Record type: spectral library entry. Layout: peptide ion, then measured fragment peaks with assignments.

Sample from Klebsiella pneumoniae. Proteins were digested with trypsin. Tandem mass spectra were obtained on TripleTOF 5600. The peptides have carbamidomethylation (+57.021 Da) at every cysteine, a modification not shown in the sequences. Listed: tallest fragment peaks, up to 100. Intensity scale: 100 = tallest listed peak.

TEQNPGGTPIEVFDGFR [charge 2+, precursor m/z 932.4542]
mz[129.1031] = 12
mz[130.0871] = 3
mz[136.0620] = 100
mz[136.0760] = 9
mz[147.1137] = 3
mz[157.1340] = 2
mz[158.0926] = 2 y_1-NH3
mz[159.0777] = 3
mz[169.1339] = 3
mz[175.1191] = 18 y_1
mz[181.0609] = 4
mz[183.1130] = 2
mz[183.1495] = 3
mz[186.0867] = 2
mz[198.0879] = 5
mz[201.1234] = 6
mz[203.1024] = 3 a_2
mz[212.1031] = 4 int(PGG)
mz[213.0885] = 3 b_2-H2O
mz[225.0977] = 4
mz[226.0824] = 4
mz[226.1185] = 3
mz[228.1348] = 3
mz[231.0984] = 5 b_2
mz[243.1093] = 4
mz[262.0864] = 4
mz[272.1716] = 10
mz[274.1871] = 4
mz[312.0509] = 20
mz[330.0610] = 26
mz[379.2080] = 27 y_3
mz[410.0257] = 13
mz[428.0368] = 37
mz[501.2743] = 5
mz[508.0009] = 18
mz[562.2270] = 4
mz[641.3135] = 4 y_5
mz[738.3861] = 23
mz[740.3739] = 11 y_6
mz[802.3787] = 5
mz[861.3917] = 4
mz[869.4160] = 5 y_7
mz[1025.4950] = 5
mz[1079.5560] = 27 y_9
mz[1194.4617] = 5
mz[1391.6851] = 19 y_13
Match confidence: 90%

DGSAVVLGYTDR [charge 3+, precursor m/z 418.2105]
mz[98.0970] = 7
mz[110.0720] = 7
mz[120.0810] = 20
mz[129.1021] = 7
mz[136.0614] = 7
mz[136.0757] = 71 immonium Y
mz[143.1177] = 10 int(AV-CO)
mz[145.0609] = 6 a_2
mz[149.0229] = 46
mz[171.1124] = 7 int(AV)
mz[173.0556] = 9 b_2
mz[175.1190] = 96 y_1
mz[193.0976] = 37 int(GY-CO)
mz[198.0872] = 8
mz[221.0917] = 10 int(GY)
mz[242.0766] = 49 b_3-H2O
mz[260.0885] = 22 b_3
mz[313.1140] = 84 b_4-H2O
mz[331.1251] = 53 b_4
mz[367.1583] = 8
mz[374.1646] = 9 y_3-NH3
mz[391.1933] = 43 y_3
mz[402.2013] = 9 a_5
mz[412.1804] = 9 b_5-H2O
mz[430.1917] = 26 b_5
mz[511.2503] = 7 b_6-H2O
mz[529.2589] = 9 b_6
mz[554.2566] = 30 y_4
mz[611.2794] = 100 y_5
mz[724.3597] = 27 y_6
Match confidence: 99%